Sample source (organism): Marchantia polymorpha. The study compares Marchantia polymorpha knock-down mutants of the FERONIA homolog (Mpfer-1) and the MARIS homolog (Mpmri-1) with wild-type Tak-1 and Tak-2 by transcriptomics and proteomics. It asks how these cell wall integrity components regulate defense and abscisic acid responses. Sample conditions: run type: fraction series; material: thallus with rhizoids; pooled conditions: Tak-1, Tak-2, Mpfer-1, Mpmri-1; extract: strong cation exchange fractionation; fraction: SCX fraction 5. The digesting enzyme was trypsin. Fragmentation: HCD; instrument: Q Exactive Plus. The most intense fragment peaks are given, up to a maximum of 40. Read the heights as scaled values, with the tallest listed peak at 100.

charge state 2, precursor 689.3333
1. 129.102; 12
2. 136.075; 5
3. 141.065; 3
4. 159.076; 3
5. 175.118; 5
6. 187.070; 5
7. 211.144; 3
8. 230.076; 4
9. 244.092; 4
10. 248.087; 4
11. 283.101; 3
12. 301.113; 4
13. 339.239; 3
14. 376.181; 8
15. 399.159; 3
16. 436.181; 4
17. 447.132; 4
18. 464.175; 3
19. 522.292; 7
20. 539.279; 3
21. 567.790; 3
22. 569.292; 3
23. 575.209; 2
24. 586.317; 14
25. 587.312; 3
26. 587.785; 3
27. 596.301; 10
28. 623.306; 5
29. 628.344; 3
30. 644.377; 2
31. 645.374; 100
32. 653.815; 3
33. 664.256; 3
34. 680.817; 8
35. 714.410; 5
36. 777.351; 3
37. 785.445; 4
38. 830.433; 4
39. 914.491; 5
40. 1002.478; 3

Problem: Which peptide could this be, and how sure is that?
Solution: ADGGYEAKPIKDN (very strong)

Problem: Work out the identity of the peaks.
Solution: 136.075 is imm(Y) | 159.076 is a2+ | 187.070 is b2+ | 211.144 is int(PI) | 230.076 is y2-H2O+ | 244.092 is b3+ | 248.087 is y2+ | 283.101 is b4-H2O+ | 301.113 is b4+ | 339.239 is int(KPI) | 376.181 is y3+ | 436.181 is a5+ | 464.175 is b5+ | 539.279 is y9++ | 567.790 is y10++ | 569.292 is y5-NH3+ | 575.209 is b6-H2O+ | 586.317 is y5+ | 587.785 is y11-NH3++ | 596.301 is y11++ | 623.306 is b12++ | 653.815 is y12++ | 664.256 is b7+ | 680.817 is precursor-NH3++ | 714.410 is y6+ | 785.445 is y7+ | 914.491 is y8+ | 1002.478 is b10+

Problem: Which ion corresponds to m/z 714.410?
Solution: Assignment for m/z 714.410: y6+, i.e. the last 6 residues (KPIKDN), charge 1+.

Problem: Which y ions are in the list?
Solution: y2, y3, y5, y6, y7, y8, y9, y10, y11 and y12.

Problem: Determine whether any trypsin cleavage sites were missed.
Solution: 1, on the C-terminal side of K11.

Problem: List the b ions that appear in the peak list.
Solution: b2, b3, b4, b5, b7, b10 and b12.